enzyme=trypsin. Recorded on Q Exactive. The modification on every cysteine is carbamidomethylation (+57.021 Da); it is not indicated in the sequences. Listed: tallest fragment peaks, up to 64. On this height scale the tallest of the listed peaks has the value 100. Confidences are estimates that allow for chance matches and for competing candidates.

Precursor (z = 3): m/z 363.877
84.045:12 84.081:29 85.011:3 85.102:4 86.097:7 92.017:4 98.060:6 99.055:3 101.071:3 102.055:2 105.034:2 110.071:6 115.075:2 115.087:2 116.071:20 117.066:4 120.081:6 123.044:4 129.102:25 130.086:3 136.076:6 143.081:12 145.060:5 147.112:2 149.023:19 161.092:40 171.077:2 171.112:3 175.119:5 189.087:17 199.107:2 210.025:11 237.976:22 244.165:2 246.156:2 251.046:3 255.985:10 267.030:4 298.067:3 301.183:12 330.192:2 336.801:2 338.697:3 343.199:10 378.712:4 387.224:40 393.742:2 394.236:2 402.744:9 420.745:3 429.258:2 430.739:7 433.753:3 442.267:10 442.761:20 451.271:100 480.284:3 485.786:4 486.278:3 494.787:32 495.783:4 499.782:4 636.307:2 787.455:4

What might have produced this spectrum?
TSPTFRRPK 99%

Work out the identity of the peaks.
mz,ion
84.081,Imm-K-NH3
120.081,Imm-F
129.102,y1-H2O
130.086,y1-NH3
147.112,y1
161.092,a2
171.077,b2-H2O
171.112,internal-PT-CO
189.087,b2
199.107,internal-PT
244.165,y2
301.183,y7+++
330.192,y8+++
393.742,y6-H2O++
402.744,y6++
442.267,y7-H2O++
442.761,y7-NH3++
451.271,y7++
485.786,y8-H2O++
486.278,y8-NH3++
494.787,y8++
787.455,y6-NH3